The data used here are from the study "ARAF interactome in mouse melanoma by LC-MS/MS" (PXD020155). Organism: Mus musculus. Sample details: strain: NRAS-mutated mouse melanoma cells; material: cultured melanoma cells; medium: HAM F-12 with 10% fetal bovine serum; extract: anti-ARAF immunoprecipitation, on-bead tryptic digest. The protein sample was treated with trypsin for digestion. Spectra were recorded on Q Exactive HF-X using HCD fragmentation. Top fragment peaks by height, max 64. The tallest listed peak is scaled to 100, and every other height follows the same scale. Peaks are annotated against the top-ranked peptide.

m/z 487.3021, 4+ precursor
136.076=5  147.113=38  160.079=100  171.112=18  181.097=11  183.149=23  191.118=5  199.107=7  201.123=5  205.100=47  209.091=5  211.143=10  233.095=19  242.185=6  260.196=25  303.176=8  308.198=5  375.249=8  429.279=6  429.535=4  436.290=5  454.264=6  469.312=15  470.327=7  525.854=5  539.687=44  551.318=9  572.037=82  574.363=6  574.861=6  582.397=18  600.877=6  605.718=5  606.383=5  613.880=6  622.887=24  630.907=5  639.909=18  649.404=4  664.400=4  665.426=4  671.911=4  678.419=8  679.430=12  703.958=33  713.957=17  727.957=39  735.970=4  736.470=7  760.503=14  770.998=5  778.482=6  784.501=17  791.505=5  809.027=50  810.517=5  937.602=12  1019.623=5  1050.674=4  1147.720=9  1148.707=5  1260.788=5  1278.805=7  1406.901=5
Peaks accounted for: 147.113 = y1 +K, 260.196 = y2 +L, 469.312 = y8++, 525.854 = y9++ +L, 582.397 = y10++ +L, 1278.805 = y11 +D, 639.909 = y11++, 1406.901 = y12 +K, 703.958 = y12++, 760.503 = y13++ +I, 809.027 = y14++ +P, 539.687 = y14+++, 572.037 = y15+++ +P, 429.279 = y15++++, 605.718 = y16+++ +T, 233.095 = b2 +MT, 242.185 = y2-H2O, 630.907 = y11-H2O++, 205.100 = a2, 171.112 = int TP-CO, 181.097 = int TP-H2O, 183.149 = int PI-CO, 199.107 = int TP, 211.143 = int PI, 308.198 = int PPI, 436.290 = int PPIK, 454.264 = int PIKD, 551.318 = int PPIKD, 664.400 = int PPIKDL, 429.535 = y15++++ 13C
Hits:
* MTPPIKDLLPRLTPILK, probability 0.99
Modifications: none | Formula: C91H160N22O22S | Theoretical neutral mass: 1945.1798 Da | Bond coverage: 11 of 16 | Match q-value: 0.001 | Taxon: Mus musculus | Neutral mass: 1945.179 Da